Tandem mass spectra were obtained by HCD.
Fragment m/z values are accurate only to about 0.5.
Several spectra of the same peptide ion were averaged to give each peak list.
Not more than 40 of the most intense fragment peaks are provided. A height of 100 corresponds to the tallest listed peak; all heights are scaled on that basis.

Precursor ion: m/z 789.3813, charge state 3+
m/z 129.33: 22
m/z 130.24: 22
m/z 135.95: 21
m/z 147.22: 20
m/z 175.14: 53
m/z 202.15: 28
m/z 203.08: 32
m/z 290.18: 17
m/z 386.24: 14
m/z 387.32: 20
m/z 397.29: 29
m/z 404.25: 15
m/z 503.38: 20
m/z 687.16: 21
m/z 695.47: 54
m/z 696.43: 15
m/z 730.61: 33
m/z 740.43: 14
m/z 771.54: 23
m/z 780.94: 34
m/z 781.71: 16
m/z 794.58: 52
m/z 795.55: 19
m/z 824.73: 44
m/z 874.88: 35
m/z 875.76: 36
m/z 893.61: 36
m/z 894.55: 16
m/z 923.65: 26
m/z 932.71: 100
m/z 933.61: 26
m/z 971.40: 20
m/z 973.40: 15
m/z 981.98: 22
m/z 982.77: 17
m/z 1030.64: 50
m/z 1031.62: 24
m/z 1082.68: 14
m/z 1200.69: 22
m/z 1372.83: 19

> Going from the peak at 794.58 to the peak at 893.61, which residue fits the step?
The distance between the peaks is 99.03, which fits the residue mass of valine (V), 99.07.

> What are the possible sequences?
1. MASNVDTSTSGDGIHVVGLQSYK (0.99)

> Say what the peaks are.
147.22: y1 | 397.29: y3 | 695.47: y6 | 794.58: y7 | 893.61: y8 | 1030.64: y9 | 1200.69: y11 | 1372.83: y13 | 687.16: y13 2+ | 730.61: y14 2+ | 780.94: y15 2+ | 824.73: y16 2+ | 874.88: y17 2+ | 932.71: y18 2+ | 981.98: y19 2+ | 1082.68: y21 2+ | 203.08: b2 | 290.18: b3 | 404.25: b4 | 503.38: b5 | 923.65: y18-H2O 2+ | 386.24: b4-H2O | 175.14: a2 | 696.43: y6 M+1 | 795.55: y7 M+1 | 894.55: y8 M+1 | 1031.62: y9 M+1

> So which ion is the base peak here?
It is y18 2+ at m/z 932.71: the last 18 residues (DTSTSGDGIHVVGLQSYK), charge 2+.

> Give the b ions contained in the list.
b2, b3, b4 and b5.